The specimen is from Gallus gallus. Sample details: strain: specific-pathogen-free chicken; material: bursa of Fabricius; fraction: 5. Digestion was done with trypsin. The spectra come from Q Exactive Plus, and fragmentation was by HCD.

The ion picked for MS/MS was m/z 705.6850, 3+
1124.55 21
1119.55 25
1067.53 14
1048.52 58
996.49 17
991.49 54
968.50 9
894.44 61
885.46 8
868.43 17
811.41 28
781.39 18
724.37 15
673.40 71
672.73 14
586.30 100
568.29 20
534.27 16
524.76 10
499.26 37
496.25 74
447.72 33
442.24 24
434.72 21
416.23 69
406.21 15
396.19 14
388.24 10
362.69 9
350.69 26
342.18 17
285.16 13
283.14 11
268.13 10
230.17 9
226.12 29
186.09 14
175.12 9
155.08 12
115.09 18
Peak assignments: y(1) +R 175.12, y(4) +PP(ox)G 442.24, y(5) +G 499.26, y(7) +PQ 724.37, y(7)²⁺ 362.69, y(8) +G 781.39, y(9) +P(ox) 894.44, y(9)²⁺ 447.72, y(10) +P 991.49, y(10)²⁺ 496.25, y(11) +G 1048.52, y(11)²⁺ 524.76, y(12) +A 1119.55, b(2) +(tmt)-GE 416.23, b(4) +P(ox)G 586.30, b(6) +PQ 811.41, b(7) +G 868.43, b(8) +Q 996.49, b(9) +A 1067.53, b(10) +G 1124.55, b(4)-H2O 568.29, a(2) 388.24, a(8) 968.50, internal GP 155.08, internal QG 186.09, internal PQ 226.12, internal P(ox)GP 268.13, internal GPQ 283.14, internal P(ox)GPQ 396.19, whole tag 230.17
Candidate: (tmt)-GEP(ox)GPQGQAGPP(ox)GPQGPP(ox)GR (70%) or another sequence or form (30%)
Observed mass: 2114.033 Da